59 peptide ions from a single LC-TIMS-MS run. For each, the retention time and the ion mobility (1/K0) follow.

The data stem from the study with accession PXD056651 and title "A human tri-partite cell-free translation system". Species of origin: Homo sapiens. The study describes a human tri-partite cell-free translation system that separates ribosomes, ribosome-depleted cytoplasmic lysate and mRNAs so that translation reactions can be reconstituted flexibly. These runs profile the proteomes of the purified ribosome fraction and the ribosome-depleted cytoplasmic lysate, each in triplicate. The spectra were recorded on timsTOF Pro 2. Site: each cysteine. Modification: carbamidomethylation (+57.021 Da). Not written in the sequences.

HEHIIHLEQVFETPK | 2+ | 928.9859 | 56.0 min | 1.174
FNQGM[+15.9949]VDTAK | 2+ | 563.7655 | 18.4 min | 0.871
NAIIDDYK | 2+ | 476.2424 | 36.5 min | 0.810
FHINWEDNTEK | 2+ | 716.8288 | 48.9 min | 0.982
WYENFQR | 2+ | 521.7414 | 43.3 min | 0.844
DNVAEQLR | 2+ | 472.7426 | 27.1 min | 0.794
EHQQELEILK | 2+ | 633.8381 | 41.4 min | 0.937
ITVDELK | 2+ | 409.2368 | 39.7 min | 0.762
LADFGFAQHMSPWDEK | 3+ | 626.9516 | 79.0 min | 0.824
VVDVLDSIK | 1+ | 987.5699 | 67.7 min | 1.226
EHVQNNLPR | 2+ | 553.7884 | 14.6 min | 0.882
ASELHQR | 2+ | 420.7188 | 8.6 min | 0.759
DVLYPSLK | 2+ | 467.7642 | 59.2 min | 0.831
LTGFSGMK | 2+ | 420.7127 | 37.9 min | 0.765
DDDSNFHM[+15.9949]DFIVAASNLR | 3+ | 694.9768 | 78.5 min | 0.926
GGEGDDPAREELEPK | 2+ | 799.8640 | 26.4 min | 1.052
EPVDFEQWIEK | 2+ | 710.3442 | 84.7 min | 0.981
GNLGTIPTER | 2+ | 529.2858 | 37.2 min | 0.854
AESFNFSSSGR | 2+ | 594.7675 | 39.7 min | 0.866
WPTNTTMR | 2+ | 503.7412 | 35.6 min | 0.808
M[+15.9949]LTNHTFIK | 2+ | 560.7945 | 29.0 min | 0.885
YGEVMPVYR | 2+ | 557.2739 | 50.7 min | 0.874
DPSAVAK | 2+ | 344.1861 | 10.3 min | 0.691
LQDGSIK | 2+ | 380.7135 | 13.4 min | 0.728
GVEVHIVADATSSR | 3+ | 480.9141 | 43.0 min | 0.775
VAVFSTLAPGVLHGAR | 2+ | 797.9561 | 75.1 min | 1.075
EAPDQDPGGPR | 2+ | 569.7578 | 13.4 min | 0.842
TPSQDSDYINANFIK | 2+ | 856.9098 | 66.8 min | 1.069
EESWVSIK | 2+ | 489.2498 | 50.5 min | 0.830
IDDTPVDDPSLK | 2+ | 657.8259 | 45.7 min | 0.933
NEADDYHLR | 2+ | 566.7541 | 19.9 min | 0.878
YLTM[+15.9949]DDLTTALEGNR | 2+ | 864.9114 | 72.1 min | 1.084
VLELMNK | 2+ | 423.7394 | 44.5 min | 0.753
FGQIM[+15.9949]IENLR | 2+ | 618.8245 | 66.6 min | 0.943
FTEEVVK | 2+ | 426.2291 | 29.3 min | 0.794
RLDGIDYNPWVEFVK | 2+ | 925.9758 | 93.4 min | 1.145
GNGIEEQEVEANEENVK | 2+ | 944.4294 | 37.8 min | 1.072
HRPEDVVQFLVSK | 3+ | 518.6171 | 66.3 min | 0.778
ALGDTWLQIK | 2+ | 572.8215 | 77.6 min | 0.886
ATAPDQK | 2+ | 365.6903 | 8.7 min | 0.695
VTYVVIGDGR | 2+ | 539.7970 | 51.7 min | 0.879
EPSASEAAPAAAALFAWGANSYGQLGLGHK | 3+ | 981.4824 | 104.0 min | 1.244
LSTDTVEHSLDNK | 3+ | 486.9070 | 37.0 min | 0.796
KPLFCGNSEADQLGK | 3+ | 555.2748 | 40.6 min | 0.810
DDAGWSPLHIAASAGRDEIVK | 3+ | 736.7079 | 75.3 min | 0.994
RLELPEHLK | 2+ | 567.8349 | 36.8 min | 0.883
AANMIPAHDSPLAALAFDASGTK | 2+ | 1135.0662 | 87.4 min | 1.244
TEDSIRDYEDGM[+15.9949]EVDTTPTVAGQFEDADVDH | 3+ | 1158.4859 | 70.5 min | 1.058
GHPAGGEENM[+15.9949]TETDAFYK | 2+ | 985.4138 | 30.0 min | 1.116
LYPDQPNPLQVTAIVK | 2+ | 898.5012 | 87.5 min | 1.106
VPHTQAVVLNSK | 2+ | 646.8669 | 27.0 min | 0.946
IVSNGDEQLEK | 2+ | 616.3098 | 21.6 min | 0.889
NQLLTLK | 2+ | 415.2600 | 47.5 min | 0.778
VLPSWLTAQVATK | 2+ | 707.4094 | 82.6 min | 0.992
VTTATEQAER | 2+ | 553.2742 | 10.8 min | 0.832
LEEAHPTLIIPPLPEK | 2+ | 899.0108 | 80.9 min | 1.146
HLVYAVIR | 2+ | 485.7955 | 42.6 min | 0.880
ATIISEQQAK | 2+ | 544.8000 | 24.2 min | 0.858
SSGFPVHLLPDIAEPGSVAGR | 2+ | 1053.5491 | 89.9 min | 1.180